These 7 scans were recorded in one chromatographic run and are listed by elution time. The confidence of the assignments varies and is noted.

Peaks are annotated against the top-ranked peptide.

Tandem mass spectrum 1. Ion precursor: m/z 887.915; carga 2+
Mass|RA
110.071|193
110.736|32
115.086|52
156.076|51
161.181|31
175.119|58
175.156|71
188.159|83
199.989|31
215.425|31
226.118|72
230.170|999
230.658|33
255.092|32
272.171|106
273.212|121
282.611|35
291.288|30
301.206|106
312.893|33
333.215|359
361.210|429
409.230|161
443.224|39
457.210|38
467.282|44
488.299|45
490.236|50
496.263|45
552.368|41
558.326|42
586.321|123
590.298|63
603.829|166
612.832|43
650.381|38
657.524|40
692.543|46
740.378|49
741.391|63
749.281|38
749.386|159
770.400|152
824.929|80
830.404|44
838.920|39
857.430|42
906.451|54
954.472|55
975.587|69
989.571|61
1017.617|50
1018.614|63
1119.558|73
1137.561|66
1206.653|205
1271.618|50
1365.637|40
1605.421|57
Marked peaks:
  156.08 y1
  409.23 y3
  361.21 b1
  586.32 b3
  770.40 b5
  857.43 b6
  333.22 a1
  558.33 a3
  838.92 prec-98^2
  110.07 immonium H
  230.17 intact tag
Assignment: [TMT6plex]-MPQPSSGRES[Phospho]PRH
P(correct): 0.60
Close rivals: [TMT6plex]-MPQPSS[Phospho]GRESPRH, probability 0.30; [TMT6plex]-MPQPS[Phospho]SGRESPRH, probability 0.05

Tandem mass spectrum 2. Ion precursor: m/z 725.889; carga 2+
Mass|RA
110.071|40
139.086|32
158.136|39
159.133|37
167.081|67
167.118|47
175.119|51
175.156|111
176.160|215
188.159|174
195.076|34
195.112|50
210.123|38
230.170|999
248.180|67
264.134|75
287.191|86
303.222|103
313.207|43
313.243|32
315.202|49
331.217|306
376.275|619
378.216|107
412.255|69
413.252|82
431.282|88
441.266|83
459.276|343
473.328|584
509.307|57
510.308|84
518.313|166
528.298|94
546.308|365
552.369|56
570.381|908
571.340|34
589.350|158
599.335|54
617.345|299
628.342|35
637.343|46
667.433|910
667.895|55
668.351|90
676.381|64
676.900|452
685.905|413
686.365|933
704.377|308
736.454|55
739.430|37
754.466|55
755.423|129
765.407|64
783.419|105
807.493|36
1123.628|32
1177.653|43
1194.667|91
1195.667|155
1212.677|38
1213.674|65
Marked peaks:
  376.28 y1
  473.33 y2
  570.38 y3
  667.43 y4
  331.22 b1
  459.28 b2
  546.31 b3
  617.35 b4
  552.37 y3-18
  736.45 y5-98
  807.49 y6-98
  441.27 b2-18
  528.30 b3-18
  599.34 b4-18
  686.37 b5-98
  783.42 b6-98
  303.22 a1
  431.28 a2
  518.31 a3
  589.35 a4
  676.90 prec-98^2
  167.12 internal-PP-28
  195.11 internal-PP
  230.17 intact tag
Assignment: [TMT6plex]-TQSAS[Phospho]PPPK[TMT6plex]
P(correct): 0.99
Close rivals: none found

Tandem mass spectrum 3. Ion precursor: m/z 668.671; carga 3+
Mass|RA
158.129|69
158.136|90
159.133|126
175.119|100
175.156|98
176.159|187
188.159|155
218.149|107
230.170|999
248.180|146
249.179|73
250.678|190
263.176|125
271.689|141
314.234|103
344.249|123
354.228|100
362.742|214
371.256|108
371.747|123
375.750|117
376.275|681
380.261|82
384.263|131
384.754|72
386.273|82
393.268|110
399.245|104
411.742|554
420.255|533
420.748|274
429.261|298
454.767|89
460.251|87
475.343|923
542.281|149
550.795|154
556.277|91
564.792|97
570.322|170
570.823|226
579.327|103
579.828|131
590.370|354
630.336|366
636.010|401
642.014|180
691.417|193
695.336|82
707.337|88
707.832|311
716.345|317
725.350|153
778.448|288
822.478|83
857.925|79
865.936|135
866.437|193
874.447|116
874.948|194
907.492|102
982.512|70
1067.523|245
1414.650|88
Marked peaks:
  376.28 y1
  475.34 y2
  590.37 y3
  691.42 y4
  778.45 y5
  907.49 y6
  1067.52 y7
  386.27 b1
  271.69 b2^2
  263.18 b2-17^2
  362.74 b4-98^2
  420.26 b5-98^2
  564.79 b7-98^2
  716.35 b10-98^2
  636.01 prec-98^3
  230.17 intact tag
Assignment: [TMT6plex]-RRLS[Phospho]DC[Carbamidomethyl]ESTDVK[TMT6plex]
P(correct): 0.99
Close rivals: none found

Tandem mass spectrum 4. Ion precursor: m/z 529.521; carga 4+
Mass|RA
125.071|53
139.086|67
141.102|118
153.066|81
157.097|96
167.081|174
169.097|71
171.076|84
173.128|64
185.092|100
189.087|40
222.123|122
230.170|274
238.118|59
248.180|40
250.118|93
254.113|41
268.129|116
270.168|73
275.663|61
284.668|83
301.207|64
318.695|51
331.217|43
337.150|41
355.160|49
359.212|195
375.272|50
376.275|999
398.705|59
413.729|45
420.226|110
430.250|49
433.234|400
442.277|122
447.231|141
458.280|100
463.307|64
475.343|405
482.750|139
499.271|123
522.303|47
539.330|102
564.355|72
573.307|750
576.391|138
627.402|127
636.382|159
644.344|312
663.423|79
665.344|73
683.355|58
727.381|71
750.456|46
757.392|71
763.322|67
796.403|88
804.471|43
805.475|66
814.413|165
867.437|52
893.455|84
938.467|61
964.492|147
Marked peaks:
  376.28 y1
  475.34 y2
  576.39 y3
  663.42 y4
  750.46 y5
  359.21 b1
  458.28 b2
  573.31 b3
  644.34 b4
  727.38 b5-18
  814.41 b6-98
  331.22 a1
  141.10 internal-PA-28
  157.10 internal-PS-28
  167.08 internal-PS-18
  169.10 internal-PA
  171.08 internal-ST-18
  185.09 internal-PS
  189.09 internal-ST
  230.17 intact tag
Assignment: [TMT6plex]-EVDATS[Phospho]PAPSTSSTVK[TMT6plex]
P(correct): 0.65
Close rivals: [TMT6plex]-EVDAT[Phospho]SPAPSTSSTVK[TMT6plex], probability 0.15; [TMT6plex]-EVDATSPAPS[Phospho]TSSTVK[TMT6plex], probability 0.10

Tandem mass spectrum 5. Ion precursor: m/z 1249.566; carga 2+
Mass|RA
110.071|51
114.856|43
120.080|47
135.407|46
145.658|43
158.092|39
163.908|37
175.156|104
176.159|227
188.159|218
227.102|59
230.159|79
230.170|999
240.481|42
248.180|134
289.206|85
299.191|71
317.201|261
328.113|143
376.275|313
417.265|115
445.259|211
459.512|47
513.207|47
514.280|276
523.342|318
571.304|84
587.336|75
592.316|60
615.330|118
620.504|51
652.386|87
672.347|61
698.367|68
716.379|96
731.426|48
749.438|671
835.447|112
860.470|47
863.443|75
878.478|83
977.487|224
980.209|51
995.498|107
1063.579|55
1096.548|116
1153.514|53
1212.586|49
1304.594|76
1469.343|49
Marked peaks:
  376.28 y1
  523.34 y2
  652.39 y3
  749.44 y4
  878.48 y5
  1096.55 y7
  317.20 b1
  445.26 b2
  731.43 y4-18
  860.47 y5-18
  514.28 b3-98
  615.33 b4-98
  716.38 b5-98
  863.44 b6-98
  977.49 b7-98
  1304.59 b10-98
  289.21 a1
  417.27 a2
  227.10 internal-EP
  328.11 internal-PDD
  120.08 immonium F
  230.17 intact tag
Assignment: [TMT6plex]-SQS[Phospho]TTFNPDDMSEPEFK[TMT6plex]
P(correct): 0.75
Close rivals: [TMT6plex]-SQST[Phospho]TFNPDDMSEPEFK[TMT6plex], probability 0.15; [TMT6plex]-SQSTT[Phospho]FNPDDMSEPEFK[TMT6plex], probability 0.10

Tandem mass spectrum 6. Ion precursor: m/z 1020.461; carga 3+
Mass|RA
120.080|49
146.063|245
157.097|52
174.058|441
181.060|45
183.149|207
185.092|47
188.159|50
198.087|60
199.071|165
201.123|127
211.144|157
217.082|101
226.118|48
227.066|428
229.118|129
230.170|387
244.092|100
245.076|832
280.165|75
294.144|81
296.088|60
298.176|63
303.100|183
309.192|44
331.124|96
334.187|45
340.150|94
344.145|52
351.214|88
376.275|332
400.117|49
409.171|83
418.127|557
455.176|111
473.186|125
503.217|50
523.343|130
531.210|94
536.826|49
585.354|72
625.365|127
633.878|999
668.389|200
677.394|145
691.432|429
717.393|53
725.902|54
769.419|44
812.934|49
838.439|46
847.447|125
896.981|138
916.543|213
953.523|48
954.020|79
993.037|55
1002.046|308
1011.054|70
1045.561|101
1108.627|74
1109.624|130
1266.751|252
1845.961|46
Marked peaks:
  376.28 y1
  523.34 y2
  691.43 y4
  916.54 y6
  536.83 y7^2
  585.35 y8^2
  1266.75 y9
  633.88 y9^2
  174.06 b1
  303.10 b2
  418.13 b3
  531.21 b4
  625.37 y9-17^2
  668.39 y10-98^2
  725.90 y11-98^2
  769.42 y12-98^2
  812.93 y13-98^2
  1011.05 y17-98^2
  400.12 b3-18
  146.06 a1
  503.22 a4
  183.15 internal-PL-28
  201.12 internal-DL-28
  211.14 internal-PL
  217.08 internal-ED-28
  226.12 internal-PQ
  227.07 internal-ED-18
  229.12 internal-DL
  244.09 internal-DQ
  245.08 internal-ED
  344.15 internal-DLD
  351.21 internal-PPR
  473.19 internal-EDLD
  120.08 immonium F
  230.17 intact tag
Assignment: [Acetyl]-MEDLDQS[Phospho]PLVSSSDS[Phospho]PPRPQPAFK[TMT6plex]
P(correct): 0.90
Close rivals: none found

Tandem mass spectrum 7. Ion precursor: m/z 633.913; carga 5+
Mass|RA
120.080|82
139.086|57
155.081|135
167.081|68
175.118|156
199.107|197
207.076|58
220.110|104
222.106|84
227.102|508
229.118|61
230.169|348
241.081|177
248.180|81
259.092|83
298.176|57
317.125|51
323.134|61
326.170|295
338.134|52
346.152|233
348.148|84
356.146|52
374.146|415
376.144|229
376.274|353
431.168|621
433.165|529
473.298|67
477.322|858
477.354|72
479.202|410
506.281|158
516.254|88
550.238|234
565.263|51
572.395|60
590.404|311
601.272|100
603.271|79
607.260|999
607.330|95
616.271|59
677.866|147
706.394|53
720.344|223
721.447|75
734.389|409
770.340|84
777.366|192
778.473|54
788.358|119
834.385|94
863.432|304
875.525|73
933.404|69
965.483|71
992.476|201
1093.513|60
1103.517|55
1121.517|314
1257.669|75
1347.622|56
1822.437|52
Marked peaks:
  376.27 y1
  477.32 y2
  590.40 y3
  721.45 y4
  778.47 y5
  875.53 y6
  506.28 b2
  734.39 b4
  863.43 b5
  992.48 b6
  1121.52 b7
  1347.62 b9
  572.40 y3-18
  1257.67 y10-98
  677.87 y11-98^2
  965.48 y16-18^2
  1103.52 b7-18
  607.33 a3
  706.39 a4
  326.17 internal-PEV
  338.13 internal-EEP-18
  356.15 internal-EEP
  565.26 internal-PGPPSE
  120.08 immonium F
  230.17 intact tag
Assignment: [TMT6plex]-FEEVEEEPEVIPGPPSES[Phospho]PGMLTK[TMT6plex]
P(correct): 0.70
Close rivals: [TMT6plex]-FEEVEEEPEVIPGPPS[Phospho]ESPGMLTK[TMT6plex], probability 0.25

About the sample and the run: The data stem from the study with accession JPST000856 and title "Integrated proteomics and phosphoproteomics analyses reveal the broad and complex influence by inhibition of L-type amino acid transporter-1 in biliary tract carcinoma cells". The sample is from Homo sapiens. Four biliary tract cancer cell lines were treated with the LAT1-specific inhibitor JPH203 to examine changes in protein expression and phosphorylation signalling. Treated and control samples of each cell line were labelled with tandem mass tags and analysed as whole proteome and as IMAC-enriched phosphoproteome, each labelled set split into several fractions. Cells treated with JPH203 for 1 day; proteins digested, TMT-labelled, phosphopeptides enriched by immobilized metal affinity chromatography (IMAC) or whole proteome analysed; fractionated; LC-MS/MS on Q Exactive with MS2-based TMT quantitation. Experimental condition: strain: KKU-213; material: biliary tract cancer cells; extract: IMAC phosphopeptide enrichment. Digestion of the proteins employed trypsin. Acquisition instrument: Q Exactive.